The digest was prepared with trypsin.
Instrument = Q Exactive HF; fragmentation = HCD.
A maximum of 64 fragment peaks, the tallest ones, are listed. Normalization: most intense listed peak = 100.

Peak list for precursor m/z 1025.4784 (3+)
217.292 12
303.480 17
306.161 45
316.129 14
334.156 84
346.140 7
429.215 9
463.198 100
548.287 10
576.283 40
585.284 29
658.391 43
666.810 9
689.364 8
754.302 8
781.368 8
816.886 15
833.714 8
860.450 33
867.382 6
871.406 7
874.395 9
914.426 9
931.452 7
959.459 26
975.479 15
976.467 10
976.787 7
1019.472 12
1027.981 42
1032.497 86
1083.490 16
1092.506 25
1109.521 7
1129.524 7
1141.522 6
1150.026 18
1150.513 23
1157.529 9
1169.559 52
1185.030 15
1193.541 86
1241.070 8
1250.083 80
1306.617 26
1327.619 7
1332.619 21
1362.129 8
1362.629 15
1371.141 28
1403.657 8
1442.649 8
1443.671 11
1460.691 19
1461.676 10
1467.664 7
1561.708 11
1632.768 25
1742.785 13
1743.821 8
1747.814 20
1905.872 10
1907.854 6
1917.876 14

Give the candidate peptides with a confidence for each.
FWEIISDEHGIDATGAYHGDSDLQLER - 0.99

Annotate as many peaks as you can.
y5 (658.391), y7 (860.450), y8 (975.479), y9 (1032.497), y10 (1169.559), y10++ (585.284), y11 (1332.619), y11++ (666.810), y12 (1403.657), y13 (1460.691), y14 (1561.708), y14++ (781.368), y15 (1632.768), y15++ (816.886), y16 (1747.814), y16++ (874.395), y18 (1917.876), y18++ (959.459), y19++ (1027.981), y20++ (1092.506), y21++ (1150.026), y22++ (1193.541), y23++ (1250.083), y24++ (1306.617), y25++ (1371.141), y25+++ (914.426), b2 (334.156), b3 (463.198), b4 (576.283), b5 (689.364), b9 (1157.529), b11 (1327.619), b12 (1442.649), b16 (1742.785), b17 (1905.872), y13-NH3 (1443.671), y20-H2O++ (1083.490), y22-NH3++ (1185.030), y23-H2O++ (1241.070), y25-H2O++ (1362.129), y25-NH3++ (1362.629), a2 (306.161), a4 (548.287), precursor-H2O+++ (1019.472), int. WE (316.129), int. WEI (429.215)